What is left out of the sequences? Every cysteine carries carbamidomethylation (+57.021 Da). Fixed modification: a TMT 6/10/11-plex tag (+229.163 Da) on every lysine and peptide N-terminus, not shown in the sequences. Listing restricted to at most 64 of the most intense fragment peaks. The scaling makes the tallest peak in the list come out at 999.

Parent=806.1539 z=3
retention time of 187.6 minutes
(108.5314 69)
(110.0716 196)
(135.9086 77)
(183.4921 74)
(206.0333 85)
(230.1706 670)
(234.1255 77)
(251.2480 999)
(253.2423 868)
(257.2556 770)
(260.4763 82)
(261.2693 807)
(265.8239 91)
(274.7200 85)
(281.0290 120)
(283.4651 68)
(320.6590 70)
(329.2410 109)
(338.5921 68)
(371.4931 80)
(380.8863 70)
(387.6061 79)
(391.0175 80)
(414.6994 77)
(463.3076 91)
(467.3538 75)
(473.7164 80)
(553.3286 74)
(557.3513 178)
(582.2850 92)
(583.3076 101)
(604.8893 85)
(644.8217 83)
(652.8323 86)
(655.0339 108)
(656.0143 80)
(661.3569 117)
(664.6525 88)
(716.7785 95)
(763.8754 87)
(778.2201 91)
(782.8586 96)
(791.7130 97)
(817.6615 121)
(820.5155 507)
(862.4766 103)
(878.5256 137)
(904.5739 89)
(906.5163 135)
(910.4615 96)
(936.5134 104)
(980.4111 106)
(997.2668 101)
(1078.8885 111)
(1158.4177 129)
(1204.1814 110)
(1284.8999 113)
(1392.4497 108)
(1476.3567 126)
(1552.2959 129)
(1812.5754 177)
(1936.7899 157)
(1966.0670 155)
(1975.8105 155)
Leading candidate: VLDTFTIGKYPFLSK
Match confidence: good, 90%
Chemical formula: C108[13C]12H189N20[15N]3O28
Monoisotopic mass: 2415.4386 Da
Explained intensity: 17%
Backbone bonds with an ion: 5 of 14
Source protein: Integrin alpha 9 (MGAL_10B013679, A0A8B6HJY6)
Residues: 162-176
Taxon: Mytilus galloprovincialis
Order not fixed by the main ion series: L2-D3, T4-T6, I7-Y10, P11-L13, S14-K15
What each peak is: 230.1706 (cleaved tag), 329.2410 (b1), 463.3076 (y2), 557.3513 (b3), 820.5155 (y5), 878.5256 (a6), 906.5163 (b6)

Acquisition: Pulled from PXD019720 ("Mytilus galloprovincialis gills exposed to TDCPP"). Species sampled: Mytilus galloprovincialis. Conditions of this sample: run type: fraction series; material: gills; mixed conditions: control, solvent control (acetone) and TDCPP 10 µg/L at 7 and 28 days; extract: high pH reversed-phase peptide fraction; fraction: fraction 8. Digest: trypsin. The instrument was LTQ Orbitrap Elite.